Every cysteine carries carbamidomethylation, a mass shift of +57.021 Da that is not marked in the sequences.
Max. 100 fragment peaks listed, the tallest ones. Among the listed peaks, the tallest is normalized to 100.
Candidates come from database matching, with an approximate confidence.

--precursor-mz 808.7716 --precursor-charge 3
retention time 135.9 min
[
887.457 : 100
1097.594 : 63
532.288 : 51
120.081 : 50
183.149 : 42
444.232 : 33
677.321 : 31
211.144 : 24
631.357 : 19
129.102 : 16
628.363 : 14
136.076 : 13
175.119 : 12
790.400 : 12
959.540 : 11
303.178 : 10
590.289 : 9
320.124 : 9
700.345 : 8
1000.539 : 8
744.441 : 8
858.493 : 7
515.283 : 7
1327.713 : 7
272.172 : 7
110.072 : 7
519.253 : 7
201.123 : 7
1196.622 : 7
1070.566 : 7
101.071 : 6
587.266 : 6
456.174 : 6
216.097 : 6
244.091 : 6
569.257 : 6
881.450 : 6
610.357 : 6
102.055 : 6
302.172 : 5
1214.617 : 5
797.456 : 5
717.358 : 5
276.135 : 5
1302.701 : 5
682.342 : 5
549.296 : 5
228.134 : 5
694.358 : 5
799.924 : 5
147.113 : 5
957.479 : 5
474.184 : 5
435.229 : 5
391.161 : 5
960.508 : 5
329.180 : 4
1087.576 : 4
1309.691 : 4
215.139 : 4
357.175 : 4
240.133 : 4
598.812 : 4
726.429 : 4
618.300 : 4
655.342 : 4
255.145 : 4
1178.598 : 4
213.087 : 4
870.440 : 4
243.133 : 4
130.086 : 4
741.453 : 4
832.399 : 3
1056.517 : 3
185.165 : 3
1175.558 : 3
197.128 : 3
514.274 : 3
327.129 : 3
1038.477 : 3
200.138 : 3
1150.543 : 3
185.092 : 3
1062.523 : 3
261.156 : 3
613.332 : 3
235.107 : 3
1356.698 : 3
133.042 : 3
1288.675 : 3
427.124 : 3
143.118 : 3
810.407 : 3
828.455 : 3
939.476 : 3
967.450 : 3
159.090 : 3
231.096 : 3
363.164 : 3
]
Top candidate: ETNELLKELGSLPLPLSASEQR
Probability: 99%
Modifications: none; Calculated monoisotopic mass: 2423.2908 Da; Intensity explained: 56%; Bond coverage: 17 of 21; Protein: Syntaxin-12 (Stx12, Q9ER00); Measured neutral mass: 2423.293 Da; Residues the ladder does not order: E1-T2, N3-E4, G10-S11, S19-E20
Assignments: 101.071 -> immonium Q, 102.055 -> a1, 175.119 -> y1, 183.149 -> internal LP-CO, 201.123 -> internal SL, 211.144 -> internal LP, 213.087 -> b2-H2O, 215.139 -> internal EL-CO, 216.097 -> internal TN, 231.096 -> b2, 243.133 -> internal EL, 244.091 -> internal NE, 303.178 -> y2, 327.129 -> b3-H2O, 357.175 -> internal NEL, 435.229 -> y8-H2O++, 444.232 -> y8++, 456.174 -> b4-H2O, 474.184 -> b4, 519.253 -> y4, 549.296 -> y10++, 569.257 -> b5-H2O, 587.266 -> b5, 590.289 -> y5, 598.812 -> b11-H2O++, 655.342 -> b12-H2O++, 677.321 -> y6, 682.342 -> b6-H2O, 700.345 -> b6, 790.400 -> y7, 828.455 -> b7, 870.440 -> y8-NH3, 887.457 -> y8, 939.476 -> b8-H2O, 957.479 -> b8, 1000.539 -> y9, 1070.566 -> b9, 1097.594 -> y10, 1196.622 -> b11-H2O, 1214.617 -> b11, 1309.691 -> b12-H2O, 1327.713 -> b12

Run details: Species sampled: Mus musculus. Recorded for this sample: genotype: wild type; material: bladder; extract: integral membrane fraction (carbonate-extracted); time: adult. The protease here was trypsin.